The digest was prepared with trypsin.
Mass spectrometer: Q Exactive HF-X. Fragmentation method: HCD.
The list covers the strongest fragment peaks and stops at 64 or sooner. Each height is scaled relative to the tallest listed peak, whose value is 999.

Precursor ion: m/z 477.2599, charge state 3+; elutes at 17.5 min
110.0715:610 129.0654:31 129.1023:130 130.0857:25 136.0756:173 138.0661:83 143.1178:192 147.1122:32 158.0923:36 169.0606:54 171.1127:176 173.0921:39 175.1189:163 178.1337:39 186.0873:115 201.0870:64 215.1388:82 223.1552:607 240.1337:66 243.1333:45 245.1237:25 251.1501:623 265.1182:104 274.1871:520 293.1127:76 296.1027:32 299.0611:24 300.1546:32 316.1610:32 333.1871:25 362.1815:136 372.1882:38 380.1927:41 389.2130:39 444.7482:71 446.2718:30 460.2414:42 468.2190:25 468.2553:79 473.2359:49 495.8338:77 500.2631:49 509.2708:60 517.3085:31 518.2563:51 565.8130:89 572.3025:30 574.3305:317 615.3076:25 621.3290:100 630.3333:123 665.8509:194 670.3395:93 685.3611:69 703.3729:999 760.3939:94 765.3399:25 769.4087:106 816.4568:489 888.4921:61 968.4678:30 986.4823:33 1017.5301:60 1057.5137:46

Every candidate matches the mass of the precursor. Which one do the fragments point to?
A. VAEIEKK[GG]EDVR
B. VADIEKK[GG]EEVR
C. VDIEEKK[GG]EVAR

Option: A; peptide: VAEIEKK[GG]EDVR.

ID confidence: probable
Identified fragments: 143.12 [a2], 158.09 [y1-NH3], 171.11 [b2], 175.12 [y1], 274.19 [y2], 300.15 [b3], 372.19 [y3-NH3], 389.21 [y3], 444.75 [y6²⁺], 500.26 [y7-H2O²⁺], 509.27 [y7²⁺], 518.26 [y4], 565.81 [y8²⁺], 615.31 [int(KK[GG]ED)], 621.33 [y9-H2O²⁺], 630.33 [y9²⁺], 665.85 [y10²⁺], 760.39 [y5], 888.49 [y6], 1017.53 [y7]
Apparently also in the isolation window: HLEGALASR/2 at m/z 477.26, with 251.15 [b2], 333.19 [y3], 380.19 [b3], 446.27 [y4], 517.31 [y5], 574.33 [y6], 703.37 [y7], 816.46 [y8]